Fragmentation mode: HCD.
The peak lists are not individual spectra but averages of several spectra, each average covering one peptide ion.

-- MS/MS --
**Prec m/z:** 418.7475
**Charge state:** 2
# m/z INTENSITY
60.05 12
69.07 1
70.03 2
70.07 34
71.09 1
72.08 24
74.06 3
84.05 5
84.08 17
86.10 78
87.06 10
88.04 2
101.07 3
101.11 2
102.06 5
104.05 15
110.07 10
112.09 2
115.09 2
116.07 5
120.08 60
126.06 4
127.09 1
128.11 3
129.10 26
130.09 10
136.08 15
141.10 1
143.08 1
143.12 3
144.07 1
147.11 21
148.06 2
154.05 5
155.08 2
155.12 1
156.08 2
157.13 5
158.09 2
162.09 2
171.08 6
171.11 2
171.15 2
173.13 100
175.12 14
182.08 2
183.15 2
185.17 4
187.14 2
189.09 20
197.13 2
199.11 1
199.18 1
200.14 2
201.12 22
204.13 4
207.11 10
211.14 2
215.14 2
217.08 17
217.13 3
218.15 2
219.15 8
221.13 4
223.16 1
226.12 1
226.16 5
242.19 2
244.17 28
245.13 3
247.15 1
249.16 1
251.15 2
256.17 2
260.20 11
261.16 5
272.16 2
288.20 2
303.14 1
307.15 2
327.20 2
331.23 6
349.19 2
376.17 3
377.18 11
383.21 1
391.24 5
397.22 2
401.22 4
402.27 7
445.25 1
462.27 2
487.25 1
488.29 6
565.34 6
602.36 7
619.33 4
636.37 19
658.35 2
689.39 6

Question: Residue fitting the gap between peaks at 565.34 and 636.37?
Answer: Spacing 71.03 -> alanine (A), residue mass 71.04.

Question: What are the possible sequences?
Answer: SLAYAALK
Match confidence: 0.99

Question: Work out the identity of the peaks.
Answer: 60.05 is a1+, 84.08 is immonium K-NH3, 86.10 is immonium L/I, 101.11 is immonium K, 115.09 is internal AA-CO, 129.10 is y1-H2O+, 130.09 is y1-NH3+, 136.08 is immonium Y, 143.08 is internal AA, 147.11 is y1+, 173.13 is a2+, 201.12 is b2+, 242.19 is y2-H2O+, 244.17 is a3+, 256.17 is internal AAL, 260.20 is y2+, 272.16 is b3+, 331.23 is y3+, 377.18 is internal AYAA, 402.27 is y4+, 565.34 is y5+, 636.37 is y6+

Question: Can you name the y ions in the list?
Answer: y1, y2, y3, y4, y5 and y6.